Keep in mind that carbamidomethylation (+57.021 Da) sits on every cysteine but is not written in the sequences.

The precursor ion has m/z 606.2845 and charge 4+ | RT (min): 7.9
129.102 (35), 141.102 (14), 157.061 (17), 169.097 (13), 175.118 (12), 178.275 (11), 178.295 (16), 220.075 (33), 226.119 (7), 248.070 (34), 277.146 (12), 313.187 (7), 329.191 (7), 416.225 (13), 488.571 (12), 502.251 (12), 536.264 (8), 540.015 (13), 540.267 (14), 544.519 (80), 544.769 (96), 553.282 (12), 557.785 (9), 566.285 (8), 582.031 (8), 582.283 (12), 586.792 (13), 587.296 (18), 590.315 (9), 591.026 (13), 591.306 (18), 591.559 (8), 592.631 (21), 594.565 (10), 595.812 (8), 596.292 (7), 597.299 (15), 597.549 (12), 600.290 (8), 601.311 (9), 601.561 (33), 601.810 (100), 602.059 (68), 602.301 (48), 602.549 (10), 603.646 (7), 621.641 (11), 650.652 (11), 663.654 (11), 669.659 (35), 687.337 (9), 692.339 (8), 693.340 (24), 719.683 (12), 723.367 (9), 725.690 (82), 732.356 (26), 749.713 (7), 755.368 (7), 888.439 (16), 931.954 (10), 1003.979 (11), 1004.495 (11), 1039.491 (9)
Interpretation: CSPAGSSPSKPGHTSSSSGLHSPGR, near certain, 99%
Modified residues: only the fixed ones
Molecular formula: C97H156N34O37S
Monoisotopic mass: 2421.1091 Da
Precursor error: -0.1 ppm
Intensity explained: 49%
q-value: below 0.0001
Protein match: Ankyrin repeat and LEM domain-containing protein 2 (Ankle2, Q6P1H6)
Organism: Mus musculus
Order not shown by the fragments: C1-S2, P8-K10, P11-H13, S15-L20, P23-G24
Assigned peaks: 175.118 y1, 220.075 a2, 226.119 int(PAG), 248.070 b2, 277.146 y5++, 313.187 int(PSK), 329.191 y3, 416.225 y4, 488.571 y15+++, 536.264 y11++, 544.519 y23++++, 544.769 y23++++ iso1, 553.282 y5, 586.792 y12++, 587.296 y12++ iso1, 592.631 y18+++, 621.641 y19+++, 650.652 y20+++, 669.659 y21+++, 693.340 y22+++, 725.690 y23+++, 732.356 y15++, 888.439 y18++, 931.954 y19++, 1003.979 y21++, 1039.491 y22++

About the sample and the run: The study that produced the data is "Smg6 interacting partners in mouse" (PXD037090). Biological source: Mus musculus. Sample details: material: chromatoid body from testis; genotype: Smg6 germ-cell conditional knockout (Ngn3-Cre); extract: DDX4 immunoprecipitation (chromatoid body isolation). Digestion: trypsin. Mass spectrometer LTQ Orbitrap Elite, fragmentation HCD.